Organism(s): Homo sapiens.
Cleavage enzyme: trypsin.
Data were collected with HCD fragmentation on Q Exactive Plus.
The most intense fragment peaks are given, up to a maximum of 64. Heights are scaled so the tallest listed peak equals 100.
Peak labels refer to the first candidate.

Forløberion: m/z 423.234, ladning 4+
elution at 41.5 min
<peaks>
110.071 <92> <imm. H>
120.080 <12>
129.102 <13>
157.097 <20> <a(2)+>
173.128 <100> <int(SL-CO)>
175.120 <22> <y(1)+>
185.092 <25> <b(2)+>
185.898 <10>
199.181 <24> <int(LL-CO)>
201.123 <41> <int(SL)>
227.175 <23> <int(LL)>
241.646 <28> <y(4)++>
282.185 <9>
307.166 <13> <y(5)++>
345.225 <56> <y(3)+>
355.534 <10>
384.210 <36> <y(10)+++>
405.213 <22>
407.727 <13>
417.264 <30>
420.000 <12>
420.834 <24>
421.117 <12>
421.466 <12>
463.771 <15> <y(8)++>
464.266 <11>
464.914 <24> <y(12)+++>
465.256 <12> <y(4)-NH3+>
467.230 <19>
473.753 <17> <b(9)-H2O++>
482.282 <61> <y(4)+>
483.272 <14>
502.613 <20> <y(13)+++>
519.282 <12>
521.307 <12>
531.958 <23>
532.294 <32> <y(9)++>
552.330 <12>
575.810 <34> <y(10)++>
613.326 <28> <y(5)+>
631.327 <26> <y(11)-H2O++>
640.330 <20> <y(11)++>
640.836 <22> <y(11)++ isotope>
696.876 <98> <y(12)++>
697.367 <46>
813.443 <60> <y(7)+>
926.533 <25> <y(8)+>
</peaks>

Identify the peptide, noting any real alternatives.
{"PSLLESHISLMHGIR": "confident"}

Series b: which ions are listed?
b2.